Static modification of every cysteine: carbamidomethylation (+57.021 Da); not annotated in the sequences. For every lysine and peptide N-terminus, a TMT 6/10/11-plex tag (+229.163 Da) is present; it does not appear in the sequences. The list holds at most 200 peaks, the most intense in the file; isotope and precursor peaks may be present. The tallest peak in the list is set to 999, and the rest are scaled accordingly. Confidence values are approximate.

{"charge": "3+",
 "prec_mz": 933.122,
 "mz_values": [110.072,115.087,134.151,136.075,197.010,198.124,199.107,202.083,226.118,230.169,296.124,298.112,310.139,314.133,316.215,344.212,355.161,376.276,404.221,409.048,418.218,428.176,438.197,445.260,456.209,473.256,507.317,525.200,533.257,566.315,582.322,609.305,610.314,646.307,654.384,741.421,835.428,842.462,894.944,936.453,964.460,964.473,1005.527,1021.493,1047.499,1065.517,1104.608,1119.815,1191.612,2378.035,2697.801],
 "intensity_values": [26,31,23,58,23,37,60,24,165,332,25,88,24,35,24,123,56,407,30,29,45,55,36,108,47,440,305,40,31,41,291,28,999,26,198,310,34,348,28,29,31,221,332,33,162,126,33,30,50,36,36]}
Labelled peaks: {"110.072": "imm H", "136.075": "imm Y", "198.124": "int(PQ-CO)", "199.107": "int(TP)", "202.083": "int(SN)", "226.118": "int(PQ)", "230.169": "tag ion", "296.124": "int(PES-H2O)", "314.133": "int(PES)", "316.215": "a1", "344.212": "b1", "355.161": "int(PQE)", "376.276": "y1", "418.218": "b5++", "428.176": "int(PESN)", "445.260": "a2", "456.209": "int(PQET)", "473.256": "b2", "507.317": "y2", "533.257": "b7++", "582.322": "a3", "610.314": "b3", "646.307": "b9++", "654.384": "y3", "741.421": "y4", "835.428": "b5", "842.462": "y5", "964.473": "b6", "1005.527": "y6", "1047.499": "b7-H2O", "1065.517": "b7", "1104.608": "y7", "1191.612": "y8"}
Rank 1: NEHPQETPESNNSVYTSFMK (almost certain, 99%)
PTMs: only the fixed ones
Formula: C115[13C]8H187N29[15N]2O41S
Backbone bonds with an ion: 15 of 19
Species: Homo sapiens
Observed mass: 2796.344 Da
Peptide ends: one end was not made by the enzyme

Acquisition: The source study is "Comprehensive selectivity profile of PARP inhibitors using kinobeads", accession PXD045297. This one is from Homo sapiens. The protease here was trypsin.